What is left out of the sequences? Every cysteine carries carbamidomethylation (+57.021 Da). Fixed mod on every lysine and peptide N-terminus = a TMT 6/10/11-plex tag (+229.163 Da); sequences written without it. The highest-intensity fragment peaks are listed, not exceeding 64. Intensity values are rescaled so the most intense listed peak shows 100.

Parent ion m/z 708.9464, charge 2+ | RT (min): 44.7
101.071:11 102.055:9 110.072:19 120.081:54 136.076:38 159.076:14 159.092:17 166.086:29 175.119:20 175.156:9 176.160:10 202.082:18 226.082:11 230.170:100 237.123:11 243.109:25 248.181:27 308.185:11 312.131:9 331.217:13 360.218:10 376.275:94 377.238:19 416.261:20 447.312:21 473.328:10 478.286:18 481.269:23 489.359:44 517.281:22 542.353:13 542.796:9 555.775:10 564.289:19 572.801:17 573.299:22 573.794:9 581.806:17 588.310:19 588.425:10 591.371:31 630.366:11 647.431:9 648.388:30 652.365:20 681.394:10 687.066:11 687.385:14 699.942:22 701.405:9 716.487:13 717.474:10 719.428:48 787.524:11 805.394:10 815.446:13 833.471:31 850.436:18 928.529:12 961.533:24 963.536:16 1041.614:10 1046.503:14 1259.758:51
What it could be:
#1 TGELANLLK (very strong)
Modified residues: only the fixed ones
Molecular formula: C58[13C]8H115N13[15N]2O18
Monoisotopic mass: 1415.8754 Da
Mass error: +2.0 ppm
Backbone bonds with an ion: 7 of 8
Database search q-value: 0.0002
Fragment matches:
102.055 imm E
230.170 whole tag
331.217 b1
376.275 y1
489.359 y2
517.281 b3
630.366 b4
699.942 precursor-H2O 2+
701.405 b5
716.487 y4
787.524 y5
815.446 b6
928.529 b7
1041.614 b8

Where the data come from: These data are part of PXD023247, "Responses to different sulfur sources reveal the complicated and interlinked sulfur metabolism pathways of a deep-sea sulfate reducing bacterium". The sample is from Oceanidesulfovibrio marinus. Sample conditions: run type: fraction series; strain: CS1; material: cells. Digestion of the proteins employed trypsin. Instrument: Q Exactive Plus (fragmentation by HCD).